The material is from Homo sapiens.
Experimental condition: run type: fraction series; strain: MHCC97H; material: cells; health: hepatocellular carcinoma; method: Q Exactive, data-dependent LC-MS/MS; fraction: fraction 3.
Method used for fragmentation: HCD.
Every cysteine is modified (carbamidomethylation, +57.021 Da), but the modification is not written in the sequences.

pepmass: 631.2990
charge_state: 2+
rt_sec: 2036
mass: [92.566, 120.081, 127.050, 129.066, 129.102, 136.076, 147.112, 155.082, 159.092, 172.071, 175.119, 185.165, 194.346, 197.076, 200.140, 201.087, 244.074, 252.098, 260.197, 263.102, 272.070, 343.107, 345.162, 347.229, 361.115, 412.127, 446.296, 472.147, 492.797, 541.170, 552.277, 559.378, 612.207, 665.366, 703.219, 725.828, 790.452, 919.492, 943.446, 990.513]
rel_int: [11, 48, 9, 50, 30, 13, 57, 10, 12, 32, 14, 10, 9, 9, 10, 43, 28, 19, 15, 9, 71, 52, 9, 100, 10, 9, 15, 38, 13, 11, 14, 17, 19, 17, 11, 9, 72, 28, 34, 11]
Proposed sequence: [Gln->pyro-Glu]-QCAECALVSLK
Match confidence: 0.99
Molecular formula: C52H88N14O18S2
Mass error: -0.6 ppm
Intensity explained: 61%
Backbone bonds with an ion: 8 of 10
Protein match: Zinc finger FYVE domain-containing protein 21 (ZFYVE21, Q9BQ24)
Position in protein: 95-105
Precursor neutral mass: 1260.583 Da
Residues the ladder does not order: Q1-C2, C5-A6
Peak labels: 129.102: y1-H2O, 147.112: y1, 201.087: int(AE), 244.074: a2, 260.197: y2, 272.070: b2, 343.107: b3, 345.162: int(CAL), 347.229: y3, 361.115: int(CAE), 446.296: y4, 472.147: b4, 559.378: y5, 703.219: b6, 790.452: y7, 919.492: y8, 990.513: y9